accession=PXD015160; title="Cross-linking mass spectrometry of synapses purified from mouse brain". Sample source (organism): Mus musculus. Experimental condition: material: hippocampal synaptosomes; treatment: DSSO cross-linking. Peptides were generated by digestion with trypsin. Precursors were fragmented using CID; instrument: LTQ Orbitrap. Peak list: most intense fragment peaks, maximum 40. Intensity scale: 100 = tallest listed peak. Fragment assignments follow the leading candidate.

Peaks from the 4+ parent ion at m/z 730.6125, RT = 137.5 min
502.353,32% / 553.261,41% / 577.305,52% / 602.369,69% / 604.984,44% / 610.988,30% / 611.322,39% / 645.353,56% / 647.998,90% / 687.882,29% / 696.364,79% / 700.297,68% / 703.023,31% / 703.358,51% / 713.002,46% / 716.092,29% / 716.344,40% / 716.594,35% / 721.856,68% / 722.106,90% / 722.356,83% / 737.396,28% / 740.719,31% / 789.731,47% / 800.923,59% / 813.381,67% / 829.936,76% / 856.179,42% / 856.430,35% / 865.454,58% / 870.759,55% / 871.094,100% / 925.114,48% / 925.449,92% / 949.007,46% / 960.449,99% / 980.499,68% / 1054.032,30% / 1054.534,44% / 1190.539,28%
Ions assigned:
y_4: 553.26
y_5: 700.30
y_6: 813.38
y_7: 960.45
y_9: 1190.54
b_10++: 645.35
b_12++: 737.40
b_14++: 829.94
b_15++: 865.45
b_15+++: 577.31
b_16+++: 610.99
b_17++: 980.50
b_18++: 1054.03
b_18+++: 703.02
b_19+++: 740.72
b_20+++: 789.73
b_22+++: 870.76
b_23+++: 925.11
b_16+++ M+1: 611.32
b_18+++ M+1: 703.36
b_22+++ M+1: 871.09
b_23+++ M+1: 925.45
b_18++ M+1: 1054.53
Possible identities:
  RFN[+0.9840]RYPLIIDPSGQATEFIM[+15.9949]NEYK	0.85
Calculated monoisotopic mass: 2918.4273 Da; Matched intensity: 58%; Cleavages seen: 11 of 23; Source protein: Cytoplasmic dynein 1 heavy chain 1 (Dync1h1, Q9JHU4); Residues the ladder does not order: R1-D10, P11-S12, G13-Q14, N21-E22